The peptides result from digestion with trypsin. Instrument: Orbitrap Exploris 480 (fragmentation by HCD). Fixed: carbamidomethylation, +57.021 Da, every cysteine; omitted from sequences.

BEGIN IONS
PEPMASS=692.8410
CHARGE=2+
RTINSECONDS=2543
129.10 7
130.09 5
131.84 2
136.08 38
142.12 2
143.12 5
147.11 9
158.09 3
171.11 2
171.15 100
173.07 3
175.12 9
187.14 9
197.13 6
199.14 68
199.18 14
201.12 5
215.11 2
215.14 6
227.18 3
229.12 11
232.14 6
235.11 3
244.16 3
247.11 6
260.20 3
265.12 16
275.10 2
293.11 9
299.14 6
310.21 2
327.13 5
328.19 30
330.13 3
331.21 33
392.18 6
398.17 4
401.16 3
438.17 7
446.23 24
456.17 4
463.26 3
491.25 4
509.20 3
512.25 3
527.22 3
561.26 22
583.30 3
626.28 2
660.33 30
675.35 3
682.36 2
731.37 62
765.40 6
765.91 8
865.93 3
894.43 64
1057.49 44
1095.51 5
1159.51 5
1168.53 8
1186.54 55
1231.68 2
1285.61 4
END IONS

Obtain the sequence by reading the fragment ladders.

The neutral mass of the precursor (m/z 692.8410, 2+) is 1383.667 Da.

y series, C-terminal residue first, counted from water plus a proton (19.018):
y1 175.12: +156.10 = R
y2 232.14: +57.02 = G
y3 331.21: +99.07 = V
y4 446.23: +115.02 = D
y5 561.26: +115.03 = D
y6 660.33: +99.07 = V
y7 731.37: +71.04 = A
y8 894.43: +163.06 = Y
y9 1057.49: +163.06 = Y
y10 1186.54: +129.05 = E
y11 1285.61: +99.07 = V
MH+ minus the last y ion: 99.06 = V

b ladder, starting at 1.007 for a proton, read from the N-terminus:
b2 199.14: +198.13 = maybe V + V
b3 328.19: +129.05 = E
b4 491.25: +163.06 = Y

This spectrum was matched to VVEYYAVDDVGR, which has a computed mass of 1383.667 Da.

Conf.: near certain, 99%
Assigned peaks:
- y1, 175.12
- y2, 232.14
- y3, 331.21
- y4, 446.23
- y5, 561.26
- y6, 660.33
- y7, 731.37
- y8, 894.43
- y9, 1057.49
- y10, 1186.54
- y11, 1285.61
- b2, 199.14
- b3, 328.19
- b4, 491.25
- y1-NH3, 158.09
- y2-NH3, 215.11
- y10-H2O, 1168.53
- a2, 171.15
- AV-CO internal, 143.12
- AV internal, 171.11
- VE-CO internal, 201.12
- VE internal, 229.12
- YA internal, 235.11
- EY-CO internal, 265.12
- EY-H2O internal, 275.10
- EY internal, 293.11
- YY-CO internal, 299.14
- YY internal, 327.13
- VDD internal, 330.13
- VEY internal, 392.18
- YYA internal, 398.17
- EYY-H2O internal, 438.17
- EYY internal, 456.17
- immonium Y, 136.08